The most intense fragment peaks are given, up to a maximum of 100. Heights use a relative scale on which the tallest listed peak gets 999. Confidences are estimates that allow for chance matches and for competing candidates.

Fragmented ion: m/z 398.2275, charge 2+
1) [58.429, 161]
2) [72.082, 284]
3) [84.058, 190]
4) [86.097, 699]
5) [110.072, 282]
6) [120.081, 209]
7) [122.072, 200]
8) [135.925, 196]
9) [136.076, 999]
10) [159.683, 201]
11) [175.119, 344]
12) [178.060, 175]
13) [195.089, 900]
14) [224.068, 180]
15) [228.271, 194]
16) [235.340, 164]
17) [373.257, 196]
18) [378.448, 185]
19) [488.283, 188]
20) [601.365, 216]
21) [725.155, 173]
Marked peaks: 72.082 immonium V, 86.097 immonium L/I, 110.072 immonium H, 175.119 y1, 195.089 b2, 373.257 y3, 488.283 y4, 601.365 y5
Matches:
- GHLDVVR, firm
Monoisotopic mass: 794.4399 Da
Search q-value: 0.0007
Protein's organism: Sordaria macrospora

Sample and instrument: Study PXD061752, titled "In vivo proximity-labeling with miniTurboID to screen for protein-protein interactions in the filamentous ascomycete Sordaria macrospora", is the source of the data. Species sampled: Sordaria macrospora. Mycelium grown 3 days in BMM, biotin pulse; lysis, Strep-Tactin affinity capture of biotinylated proteins, SDS-PAGE, in-gel trypsin digestion, C18 StageTips; nanoLC C18 on Q Exactive HF, data-dependent top10 HCD; MaxQuant LFQ. Sample conditions: material: mycelium, biotin affinity-enriched proteins; medium: Biomalt maize medium. The protease used was trypsin. Data were collected on Q Exactive HF. Note that fragments of known charge are reported as if singly charged.